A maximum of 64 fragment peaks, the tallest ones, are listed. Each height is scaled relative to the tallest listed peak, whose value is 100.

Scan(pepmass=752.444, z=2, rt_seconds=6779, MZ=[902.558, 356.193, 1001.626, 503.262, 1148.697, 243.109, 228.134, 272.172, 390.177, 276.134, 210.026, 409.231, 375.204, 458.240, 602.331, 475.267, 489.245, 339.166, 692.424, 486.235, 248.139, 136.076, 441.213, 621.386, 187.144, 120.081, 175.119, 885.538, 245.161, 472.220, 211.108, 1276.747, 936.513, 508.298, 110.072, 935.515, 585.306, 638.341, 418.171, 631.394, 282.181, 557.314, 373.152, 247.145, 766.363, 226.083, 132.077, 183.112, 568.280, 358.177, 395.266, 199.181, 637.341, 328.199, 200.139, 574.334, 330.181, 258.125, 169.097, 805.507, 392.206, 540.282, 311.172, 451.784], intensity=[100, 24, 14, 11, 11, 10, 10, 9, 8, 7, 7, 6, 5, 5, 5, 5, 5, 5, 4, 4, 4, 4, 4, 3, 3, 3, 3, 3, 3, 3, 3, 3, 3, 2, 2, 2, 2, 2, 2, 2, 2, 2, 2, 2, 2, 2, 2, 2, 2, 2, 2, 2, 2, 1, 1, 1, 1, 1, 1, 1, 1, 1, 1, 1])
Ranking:
#1 LNQFVPLALVHPR [99%]
Theoretical neutral mass: 1502.8722 Da | Share of listed intensity explained: 82% | Cleavages seen: 11 of 12 | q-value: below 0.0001 | Protein match: Mitochondrial RNA binding complex 1 subunit (LtaPh_2119400, A0A640KLW5) | Precursor neutral mass: 1502.873 Da | Order taken from the database: L1-N2
Ion assignments:
175.12	y1
272.17	y2
409.23	y3
508.30	y4
621.39	y5
692.42	y6
805.51	y7
902.56	y8
451.78	y8 2+
1001.63	y9
1148.70	y10
1276.75	y11
228.13	b2
356.19	b3
503.26	b4
602.33	b5
392.21	y3-NH3
885.54	y8-NH3
211.11	b2-NH3
339.17	b3-NH3
486.24	b4-NH3
585.31	b5-NH3
200.14	a2
328.20	a3
475.27	a4
574.33	a5
243.11	internal NQ
247.15	internal FV
248.14	internal QF-CO
276.13	internal QF
282.18	internal PLA
375.20	internal QFV
390.18	internal NQF
395.27	internal PLAL
489.25	internal NQFV
631.39	internal PLALVH
110.07	immonium H
120.08	immonium F

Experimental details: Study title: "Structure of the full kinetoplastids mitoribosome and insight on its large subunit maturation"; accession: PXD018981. Organisms in this study: Leishmania tarentolae and Trypanosoma cruzi cruzi. Peptides were produced with trypsin as the protease. MS/MS on Q Exactive, fragmentation by HCD.